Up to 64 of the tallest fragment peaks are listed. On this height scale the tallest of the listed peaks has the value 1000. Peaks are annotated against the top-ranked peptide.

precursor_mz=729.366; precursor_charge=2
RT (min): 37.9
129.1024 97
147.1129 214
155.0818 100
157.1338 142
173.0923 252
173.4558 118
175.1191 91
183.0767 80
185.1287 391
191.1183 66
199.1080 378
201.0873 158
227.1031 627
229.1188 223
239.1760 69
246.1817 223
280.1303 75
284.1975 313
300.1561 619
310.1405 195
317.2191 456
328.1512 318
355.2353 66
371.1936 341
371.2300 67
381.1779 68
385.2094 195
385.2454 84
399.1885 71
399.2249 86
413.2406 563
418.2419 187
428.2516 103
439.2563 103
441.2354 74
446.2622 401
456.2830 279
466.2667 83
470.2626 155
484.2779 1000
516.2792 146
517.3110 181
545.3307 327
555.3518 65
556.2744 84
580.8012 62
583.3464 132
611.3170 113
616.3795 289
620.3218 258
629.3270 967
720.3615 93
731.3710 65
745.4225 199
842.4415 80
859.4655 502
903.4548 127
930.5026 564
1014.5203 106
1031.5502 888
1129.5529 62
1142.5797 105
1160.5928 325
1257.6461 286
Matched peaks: {"147.1129": "y1", "418.2419": "y3", "517.3110": "y4", "616.3795": "y5", "745.4225": "y6", "859.4655": "y7", "930.5026": "y8", "1031.5502": "y9", "516.2792": "y9^2+", "1160.5928": "y10", "580.8012": "y10^2+", "1257.6461": "y11", "629.3270": "y11^2+", "201.0873": "b2", "129.1024": "y1-18", "842.4415": "y7-17", "1014.5203": "y9-17", "1142.5797": "y10-18", "620.3218": "y11-18^2+", "183.0767": "b2-18", "280.1303": "b3-18", "173.0923": "a2", "720.3615": "precursor-18^2+", "310.1405": "internal-PET-18", "328.1512": "internal-PET", "399.1885": "internal-APET"}
Proposed peptides:
#1 EAPETANEVVRDK: 0.99
Share of listed intensity explained: 44%; Bonds covered: 10 of 12; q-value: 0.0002; Species: Fusobacterium nucleatum; Neutral mass: 1456.717 Da

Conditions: The sample was obtained from Fusobacterium nucleatum subsp. nucleatum ATCC 23726. Sample details: strain: ATCC 23726; material: cells; genome: NZ_CP028109.1. Digestion protease: trypsin. Data were collected with HCD fragmentation on Orbitrap Fusion.